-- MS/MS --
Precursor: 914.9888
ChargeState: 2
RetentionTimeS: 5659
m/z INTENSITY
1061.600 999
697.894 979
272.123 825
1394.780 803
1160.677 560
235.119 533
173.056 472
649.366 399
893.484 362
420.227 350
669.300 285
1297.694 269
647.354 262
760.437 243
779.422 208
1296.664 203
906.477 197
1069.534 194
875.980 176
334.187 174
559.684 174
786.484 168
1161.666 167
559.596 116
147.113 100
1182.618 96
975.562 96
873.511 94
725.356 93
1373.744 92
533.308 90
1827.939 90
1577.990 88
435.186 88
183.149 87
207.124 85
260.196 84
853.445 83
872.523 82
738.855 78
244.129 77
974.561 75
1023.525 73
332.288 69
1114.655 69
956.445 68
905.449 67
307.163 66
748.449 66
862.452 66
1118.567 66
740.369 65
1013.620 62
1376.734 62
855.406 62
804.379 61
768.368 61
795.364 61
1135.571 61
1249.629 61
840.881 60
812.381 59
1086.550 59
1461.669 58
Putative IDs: {"[+43.0058]-EVYPHVSTIINIC[+57.0215]LK": "near certain, 99%"}
Mods: carbamylation on the N-terminus and carbamidomethylation on C13
Formula: C82H133N21O24S
Share of listed intensity explained: 71%
Protein match: Cullin-associated NEDD8-dissociated protein 1 (CAND1, Q86VP6)
Position in protein: 289-303
Peaks accounted for:
147.113: y1
173.056: b1
207.124: PH-CO internal
235.119: PH internal
244.129: a2
260.196: y2
272.123: b2
334.187: PHV internal
420.227: y3
435.186: b3
533.308: y4
647.354: y5
649.366: y11++
669.300: b5
697.894: y12++
740.369: a6
760.437: y6
768.368: b6
779.422: y13++
855.406: b7
906.477: prec-NH3++
956.445: b8
974.561: y8
1061.600: y9
1069.534: b9
1160.677: y10
1182.618: b10
1296.664: b11
1394.780: y12

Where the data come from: Sample origin: Homo sapiens. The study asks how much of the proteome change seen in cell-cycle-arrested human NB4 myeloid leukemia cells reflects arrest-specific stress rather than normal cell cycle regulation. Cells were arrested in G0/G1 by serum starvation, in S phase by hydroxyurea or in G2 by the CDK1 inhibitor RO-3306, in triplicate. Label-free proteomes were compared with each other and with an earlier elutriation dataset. Sample details: strain: NB4; material: cells; medium: RPMI-1640; method: label-free nanoLC-MS/MS, Q Exactive, Top10 HCD. enzyme=trypsin. Acquired with HCD fragmentation.